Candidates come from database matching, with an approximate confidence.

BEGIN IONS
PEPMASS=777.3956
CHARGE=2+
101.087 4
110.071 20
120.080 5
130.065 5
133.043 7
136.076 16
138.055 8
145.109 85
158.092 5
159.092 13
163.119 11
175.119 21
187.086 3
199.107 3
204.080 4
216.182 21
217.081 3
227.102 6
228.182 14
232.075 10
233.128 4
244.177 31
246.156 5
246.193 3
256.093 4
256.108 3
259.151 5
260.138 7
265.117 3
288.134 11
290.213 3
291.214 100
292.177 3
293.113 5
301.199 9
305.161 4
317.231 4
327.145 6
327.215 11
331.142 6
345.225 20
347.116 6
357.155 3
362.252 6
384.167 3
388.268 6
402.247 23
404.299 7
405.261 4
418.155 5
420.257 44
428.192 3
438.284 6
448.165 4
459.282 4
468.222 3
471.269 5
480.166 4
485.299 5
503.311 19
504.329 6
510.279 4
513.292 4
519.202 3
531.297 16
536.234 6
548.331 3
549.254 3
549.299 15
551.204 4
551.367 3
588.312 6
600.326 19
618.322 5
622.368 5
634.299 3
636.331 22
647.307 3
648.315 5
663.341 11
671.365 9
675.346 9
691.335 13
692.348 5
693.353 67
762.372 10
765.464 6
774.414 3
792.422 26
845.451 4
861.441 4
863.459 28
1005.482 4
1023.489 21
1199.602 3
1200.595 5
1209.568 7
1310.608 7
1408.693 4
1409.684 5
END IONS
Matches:
1. [iTRAQ4plex]-VTWC[Carbamidomethyl]AVGSEEK[iTRAQ4plex] - 0.99
Modifications: an iTRAQ 4-plex tag on the N-terminus, carbamidomethylation on C4 and an iTRAQ 4-plex tag on K11
Molecular formula: C62[13C]6H108N16[15N]2O21S
Calculated monoisotopic mass: 1552.7799 Da
Precursor error: -2.1 ppm
Bonds covered: 10 of 10
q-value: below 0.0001
Protein match: Lactotransferrin (Ltf, P08071)
Location: 363-373
Organism: Mus musculus
Measured neutral mass: 1552.777 Da
Stretches of unproven order: none
Peaks accounted for: {"y1+": 291.21, "y2+": 420.26, "y3+": 549.30, "y4+": 636.33, "y5+": 693.35, "y6+": 792.42, "y7+": 863.46, "y8+": 1023.49, "y9+": 1209.57, "y10+": 1310.61, "b1+": 244.18, "b2+": 345.23, "b4+": 691.34, "b5+": 762.37, "b6+": 861.44, "y2-H2O+": 402.25, "y4-H2O+": 618.32, "y5-H2O+": 675.35, "y6-H2O+": 774.41, "y7-H2O+": 845.45, "b2-H2O+": 327.22, "b3-H2O+": 513.29, "a1+": 216.18, "a2+": 317.23, "a3+": 503.31, "a4+": 663.34, "internal-C[Carbamidomethyl]A-CO": 204.08, "internal-SE": 217.08, "internal-C[Carbamidomethyl]A": 232.08, "internal-TW-CO": 260.14, "internal-TW": 288.13, "internal-C[Carbamidomethyl]AV": 331.14, "internal-WC[Carbamidomethyl]": 347.12, "internal-WC[Carbamidomethyl]A": 418.16, "internal-TWC[Carbamidomethyl]": 448.17, "internal-TWC[Carbamidomethyl]A": 519.20, "immonium C(cam)": 133.04, "immonium W": 159.09, "tag ion": 145.11}

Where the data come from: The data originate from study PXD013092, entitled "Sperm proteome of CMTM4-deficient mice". This one is from Mus musculus. Recorded for this sample: material: sperm; itraq mix: Cmtm4 knockout and wild type. The proteins underwent trypsin digestion. The mass spectrometer was Q Exactive.